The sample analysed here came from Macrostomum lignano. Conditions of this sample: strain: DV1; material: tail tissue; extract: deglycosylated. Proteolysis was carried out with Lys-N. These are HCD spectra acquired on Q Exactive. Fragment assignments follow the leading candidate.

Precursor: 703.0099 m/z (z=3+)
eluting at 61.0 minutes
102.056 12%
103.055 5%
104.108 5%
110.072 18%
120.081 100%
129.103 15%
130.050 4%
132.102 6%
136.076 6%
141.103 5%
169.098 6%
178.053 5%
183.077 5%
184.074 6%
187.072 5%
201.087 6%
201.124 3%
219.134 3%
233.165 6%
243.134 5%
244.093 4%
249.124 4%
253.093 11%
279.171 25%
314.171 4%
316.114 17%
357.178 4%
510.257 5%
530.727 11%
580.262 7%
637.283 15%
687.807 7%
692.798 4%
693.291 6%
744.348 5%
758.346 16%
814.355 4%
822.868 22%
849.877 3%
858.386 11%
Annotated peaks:
ion	m/z
y1 +L	132.102
y2 +F	279.171
b2 +HD	253.093
b10++	530.727
b11++ +V	580.262
b12++ +N	637.283
b14++ +EI	758.346
b15++ +E	822.868
b16++ +A	858.386
b13-H2O++	692.798
b13-NH3++	693.291
b15-NH3++	814.355
b16-NH3++	849.877
int EA-H2O	183.077
int EA	201.087
int EI	243.134
int NE	244.093
int IEA	314.171
int NEI	357.178
Imm-E	102.056
Imm-H	110.072
Imm-F	120.081
Proposed peptide: HDVNGDGHLDVNEIEALFL
Estimated probability: 99%
Modified residues: none | Calculated monoisotopic mass: 2106.0018 Da | Mass error: +2.9 ppm | Explained intensity: 72% | Bonds covered: 9 of 18 | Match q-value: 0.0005